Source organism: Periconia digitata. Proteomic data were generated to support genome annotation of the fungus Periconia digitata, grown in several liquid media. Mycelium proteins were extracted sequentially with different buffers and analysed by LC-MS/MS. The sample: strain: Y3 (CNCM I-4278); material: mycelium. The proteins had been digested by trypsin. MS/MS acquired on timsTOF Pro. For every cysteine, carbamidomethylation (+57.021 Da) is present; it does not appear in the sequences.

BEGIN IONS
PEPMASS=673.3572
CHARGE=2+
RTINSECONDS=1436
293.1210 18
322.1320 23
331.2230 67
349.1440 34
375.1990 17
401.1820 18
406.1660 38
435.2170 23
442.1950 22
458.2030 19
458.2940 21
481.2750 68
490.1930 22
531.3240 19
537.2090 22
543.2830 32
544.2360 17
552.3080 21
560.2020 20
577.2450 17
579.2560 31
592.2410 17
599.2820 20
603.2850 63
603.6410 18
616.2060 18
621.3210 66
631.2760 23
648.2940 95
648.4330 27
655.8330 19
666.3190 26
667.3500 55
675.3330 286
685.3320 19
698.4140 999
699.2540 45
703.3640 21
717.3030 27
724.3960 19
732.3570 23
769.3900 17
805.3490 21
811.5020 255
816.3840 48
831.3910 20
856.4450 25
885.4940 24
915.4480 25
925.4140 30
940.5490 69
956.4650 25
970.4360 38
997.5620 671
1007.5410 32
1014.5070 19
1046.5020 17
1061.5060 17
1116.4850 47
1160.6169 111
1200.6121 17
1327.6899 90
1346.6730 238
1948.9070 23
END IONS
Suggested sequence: NAYGELPAAQIAK - confident
Modifications: none
Elemental formula: C60H96N16O19
Precursor mass error: -2.9 ppm
Intensity explained: 56%
Cleavages seen: 6 of 12
Source protein: Uncharacterized protein (PDIGIT_LOCUS2827, A0A9W4U693)
Protein positions: 182-194
Protein's organism: Periconia digitata
Order not fixed by the main ion series: N1-A2, P7-A8, A9-K13
Peak labels: y7 at 698.4140, y8 at 811.5020, y9 at 940.5490, y10 at 997.5620, y11 at 1160.6169, b3 at 349.1440, b4 at 406.1660, b6 at 648.2940, b8 at 816.3840, b6-NH3 at 631.2760, internal-PAAQI at 481.2750, internal-PAAQIA at 552.3080